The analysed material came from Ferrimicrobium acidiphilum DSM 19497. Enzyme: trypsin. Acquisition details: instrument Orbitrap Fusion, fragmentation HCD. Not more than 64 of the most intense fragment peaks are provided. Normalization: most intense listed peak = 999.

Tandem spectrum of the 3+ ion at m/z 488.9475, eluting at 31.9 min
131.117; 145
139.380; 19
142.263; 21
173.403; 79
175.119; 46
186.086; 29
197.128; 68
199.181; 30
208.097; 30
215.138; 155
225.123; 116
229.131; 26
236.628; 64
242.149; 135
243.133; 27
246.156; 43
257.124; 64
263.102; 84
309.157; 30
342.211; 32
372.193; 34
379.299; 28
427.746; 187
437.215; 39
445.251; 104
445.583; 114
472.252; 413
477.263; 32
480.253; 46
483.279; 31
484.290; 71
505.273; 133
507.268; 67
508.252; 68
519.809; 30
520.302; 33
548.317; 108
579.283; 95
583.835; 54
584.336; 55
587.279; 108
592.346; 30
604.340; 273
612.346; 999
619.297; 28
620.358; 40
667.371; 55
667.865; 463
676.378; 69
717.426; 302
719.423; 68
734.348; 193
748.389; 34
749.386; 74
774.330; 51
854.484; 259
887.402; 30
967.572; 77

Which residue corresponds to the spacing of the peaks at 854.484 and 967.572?
Delta = 113.088; match: leucine or isoleucine (L/I) (residue mass 113.084).

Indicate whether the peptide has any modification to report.
Nope.

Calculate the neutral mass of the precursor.
Computed: 1463.821 Da. Method: (m/z − 1.00728) × 3.

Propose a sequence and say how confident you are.
LQGAGALHLVTQTR (confidence 99%)

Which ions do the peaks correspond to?
| m/z | ion |
|---|---|
| 175.119 | y1 |
| 186.086 | internal-QG |
| 225.123 | b2-NH3 |
| 242.149 | b2 |
| 257.124 | internal-QGA |
| 427.746 | y7^2+ |
| 480.253 | b6-H2O |
| 484.290 | y8^2+ |
| 505.273 | y4 |
| 519.809 | y9^2+ |
| 548.317 | y10^2+ |
| 583.835 | y11^2+ |
| 584.336 | y11^2+ isotope |
| 604.340 | y5 |
| 612.346 | y12^2+ |
| 667.371 | y13-H2O^2+ |
| 667.865 | y13-NH3^2+ |
| 676.378 | y13^2+ |
| 717.426 | y6 |
| 854.484 | y7 |
| 967.572 | y8 |

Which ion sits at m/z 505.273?
It is y4 at m/z 505.273: the last 4 residues (TQTR), charge 1+.

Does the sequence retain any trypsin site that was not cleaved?
None were missed.

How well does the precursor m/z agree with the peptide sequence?
The theoretical value, m/z 488.9476, yields a relative error of -0.1 ppm.

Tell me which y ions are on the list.
y1, y4, y5, y6, y7, y8, y9, y10, y11, y12 and y13.